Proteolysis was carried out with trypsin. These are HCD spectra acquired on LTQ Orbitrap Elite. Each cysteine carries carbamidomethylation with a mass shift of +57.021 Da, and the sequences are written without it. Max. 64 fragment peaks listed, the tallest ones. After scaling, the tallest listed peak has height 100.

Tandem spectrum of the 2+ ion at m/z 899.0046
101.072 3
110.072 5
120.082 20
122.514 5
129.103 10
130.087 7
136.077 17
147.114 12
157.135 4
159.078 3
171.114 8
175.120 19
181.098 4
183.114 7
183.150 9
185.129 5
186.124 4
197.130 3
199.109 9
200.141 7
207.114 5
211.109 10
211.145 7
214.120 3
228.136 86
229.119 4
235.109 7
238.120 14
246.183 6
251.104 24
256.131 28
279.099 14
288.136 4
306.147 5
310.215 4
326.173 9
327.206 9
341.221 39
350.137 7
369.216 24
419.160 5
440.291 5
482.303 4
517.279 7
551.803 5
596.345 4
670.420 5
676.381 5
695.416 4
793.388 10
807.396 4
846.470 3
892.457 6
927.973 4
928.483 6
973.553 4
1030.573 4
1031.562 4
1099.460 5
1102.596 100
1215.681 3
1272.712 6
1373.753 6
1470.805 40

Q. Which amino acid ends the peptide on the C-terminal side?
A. It is arginine (R).

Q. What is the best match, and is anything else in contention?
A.
- INVPTGIPLVFELNDR (confidence 0.99)

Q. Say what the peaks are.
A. 120.082 -> imm. F; 159.078 -> TG internal; 171.114 -> GI internal; 175.120 -> y1; 181.098 -> PT-H2O internal; 183.150 -> IP-CO internal; 186.124 -> NV-CO internal; 197.130 -> VP internal; 199.109 -> PT internal; 200.141 -> a2; 211.109 -> b2-NH3; 211.145 -> IP internal; 214.120 -> NV internal; 228.136 -> b2; 238.120 -> PTG-H2O internal; 256.131 -> PTG internal; 310.215 -> PLV internal; 327.206 -> b3; 369.216 -> PTGI internal; 517.279 -> y4; 551.803 -> y9^2; 695.416 -> b7; 793.388 -> y6; 892.457 -> y7; 1102.596 -> y9; 1215.681 -> y10; 1272.712 -> y11; 1373.753 -> y12; 1470.805 -> y13

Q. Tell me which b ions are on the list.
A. b2, b3 and b7.

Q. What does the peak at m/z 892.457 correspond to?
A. The peak at m/z 892.457 is assigned to y7, which represents the last 7 residues (VFELNDR), charge 1+.